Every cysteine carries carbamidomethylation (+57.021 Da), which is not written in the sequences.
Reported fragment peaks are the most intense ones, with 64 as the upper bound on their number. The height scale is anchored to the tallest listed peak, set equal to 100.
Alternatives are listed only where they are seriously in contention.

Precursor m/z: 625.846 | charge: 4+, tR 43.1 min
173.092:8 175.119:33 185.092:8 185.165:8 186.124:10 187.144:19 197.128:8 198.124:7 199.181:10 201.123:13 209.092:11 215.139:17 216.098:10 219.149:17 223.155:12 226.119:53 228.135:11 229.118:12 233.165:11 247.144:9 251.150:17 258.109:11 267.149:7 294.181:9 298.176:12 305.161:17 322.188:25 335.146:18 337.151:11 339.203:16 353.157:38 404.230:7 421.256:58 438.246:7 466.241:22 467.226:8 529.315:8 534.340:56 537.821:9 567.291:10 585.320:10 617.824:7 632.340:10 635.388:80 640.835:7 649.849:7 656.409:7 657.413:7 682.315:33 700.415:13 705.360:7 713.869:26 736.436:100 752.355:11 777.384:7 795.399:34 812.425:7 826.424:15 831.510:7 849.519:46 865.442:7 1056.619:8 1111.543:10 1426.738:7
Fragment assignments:
175.12  y1
322.19  y2
421.26  y3
534.34  y4
635.39  y5
736.44  y6
849.52  y7
537.82  y9^2+
216.10  b2
353.16  b3
466.24  b4
567.29  b5
682.32  b6
795.40  b7
585.32  b10^2+
1426.74  b12
713.87  b12^2+
826.42  b14^2+
305.16  y2-NH3
404.23  y3-NH3
831.51  y7-H2O
1056.62  y9-H2O
335.15  b3-H2O
777.38  b7-H2O
640.84  b11-NH3^2+
705.36  b12-NH3^2+
438.25  a4
187.14  int. LT-CO
197.13  int. LT-H2O
198.12  int. PQ-CO
201.12  int. DI-CO
215.14  int. LT
219.15  int. FV-CO
223.16  int. HL-CO
226.12  int. PQ
228.14  int. VQ
229.12  int. DI
247.14  int. FV
251.15  int. HL
258.11  int. QE
339.20  int. PQL
467.23  int. HLTD
Shortlist:
* SQHLTDIKFVQEPQLTTLVFR (99%)
Elemental formula: C114H182N30O33; Matched intensity: 83%; Cleavages seen: 15 of 20; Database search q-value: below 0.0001

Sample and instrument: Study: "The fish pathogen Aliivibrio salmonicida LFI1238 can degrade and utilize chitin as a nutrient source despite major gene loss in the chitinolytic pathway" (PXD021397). Sample: Aliivibrio salmonicida LFI1238. Experimental condition: strain: LFI1238; medium: minimal medium with 1% beta-chitin as sole carbon source; time: mid-exponential phase. Protein digestion was performed with trypsin. For these measurements the instrument was Q Exactive and fragmentation was done by HCD.